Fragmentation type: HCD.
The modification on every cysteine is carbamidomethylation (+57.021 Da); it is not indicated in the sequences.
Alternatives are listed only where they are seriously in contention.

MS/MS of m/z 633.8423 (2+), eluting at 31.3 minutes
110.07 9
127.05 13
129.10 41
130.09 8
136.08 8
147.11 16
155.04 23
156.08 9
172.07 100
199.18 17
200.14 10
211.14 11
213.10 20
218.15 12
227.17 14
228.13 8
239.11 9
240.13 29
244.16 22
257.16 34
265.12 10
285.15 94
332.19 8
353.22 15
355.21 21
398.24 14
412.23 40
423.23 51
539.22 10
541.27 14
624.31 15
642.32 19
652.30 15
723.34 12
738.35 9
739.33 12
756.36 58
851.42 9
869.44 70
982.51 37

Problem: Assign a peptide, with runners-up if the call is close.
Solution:
  GNILLNTEGHAK, 99%

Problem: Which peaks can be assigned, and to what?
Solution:
110.07 → immonium H
129.10 → y1-H2O
130.09 → y1-NH3
147.11 → y1
155.04 → b2-NH3
172.07 → b2
199.18 → internal IL-CO
200.14 → y2-H2O
218.15 → y2
227.17 → internal IL
228.13 → internal NI
257.16 → a3
285.15 → b3
355.21 → y3
398.24 → b4
412.23 → y4
541.27 → y5
624.31 → y6-H2O
642.32 → y6
738.35 → y7-H2O
739.33 → y7-NH3
756.36 → y7
869.44 → y8

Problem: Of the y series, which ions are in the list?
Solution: y1, y2, y3, y4, y5, y6, y7 and y8.

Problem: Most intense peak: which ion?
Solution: Identity of m/z 172.07: b2 - the first 2 residues (GN), charge 1+.

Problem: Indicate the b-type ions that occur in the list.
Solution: b2, b3 and b4.

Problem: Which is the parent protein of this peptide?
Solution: Serine/threonine-protein kinase 3 (STK3, Q13188), residues 150 to 161; number of other genes with the same peptide: 1.